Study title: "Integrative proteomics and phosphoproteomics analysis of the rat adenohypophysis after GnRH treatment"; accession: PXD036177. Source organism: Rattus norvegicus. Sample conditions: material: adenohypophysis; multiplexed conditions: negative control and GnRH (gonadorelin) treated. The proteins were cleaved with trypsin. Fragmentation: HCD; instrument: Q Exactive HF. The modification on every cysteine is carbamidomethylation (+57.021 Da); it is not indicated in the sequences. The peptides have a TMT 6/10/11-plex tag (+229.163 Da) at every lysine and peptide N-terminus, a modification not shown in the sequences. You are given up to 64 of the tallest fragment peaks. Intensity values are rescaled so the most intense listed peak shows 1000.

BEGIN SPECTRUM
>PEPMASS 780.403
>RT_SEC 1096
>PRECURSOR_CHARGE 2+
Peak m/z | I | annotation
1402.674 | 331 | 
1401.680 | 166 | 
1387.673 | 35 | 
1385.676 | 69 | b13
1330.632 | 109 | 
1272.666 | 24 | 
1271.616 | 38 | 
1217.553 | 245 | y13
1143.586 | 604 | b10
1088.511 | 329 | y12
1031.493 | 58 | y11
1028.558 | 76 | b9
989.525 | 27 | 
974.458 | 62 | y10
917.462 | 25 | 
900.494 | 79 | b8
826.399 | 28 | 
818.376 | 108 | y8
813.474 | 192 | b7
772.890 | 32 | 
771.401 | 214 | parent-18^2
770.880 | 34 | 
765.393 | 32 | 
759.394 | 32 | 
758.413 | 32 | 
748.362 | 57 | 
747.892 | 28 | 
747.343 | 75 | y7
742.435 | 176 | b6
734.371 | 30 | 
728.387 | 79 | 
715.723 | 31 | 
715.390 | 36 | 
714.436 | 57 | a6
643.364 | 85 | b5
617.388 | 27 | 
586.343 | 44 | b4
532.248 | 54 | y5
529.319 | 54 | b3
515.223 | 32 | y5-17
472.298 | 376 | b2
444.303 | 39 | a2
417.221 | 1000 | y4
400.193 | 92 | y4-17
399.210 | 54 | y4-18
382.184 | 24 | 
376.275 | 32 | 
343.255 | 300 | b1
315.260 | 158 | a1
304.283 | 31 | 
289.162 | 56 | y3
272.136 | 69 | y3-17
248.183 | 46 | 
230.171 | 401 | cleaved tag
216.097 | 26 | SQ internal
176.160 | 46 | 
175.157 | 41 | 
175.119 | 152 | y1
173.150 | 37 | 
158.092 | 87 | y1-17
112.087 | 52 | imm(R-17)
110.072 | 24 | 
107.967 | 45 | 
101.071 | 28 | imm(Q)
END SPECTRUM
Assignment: LEGGGVASQDQGGR, high
Modifications: only the fixed ones; Elemental formula: C60[13C]4H107N20[15N]O24; Calculated mass: 1558.7902 Da; Bonds covered: 12 of 13; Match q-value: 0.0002; Protein: Scaffold attachment factor B2 (Safb2, A0A8I6AJV7); Position in protein: 965-978; Measured neutral mass: 1558.791 Da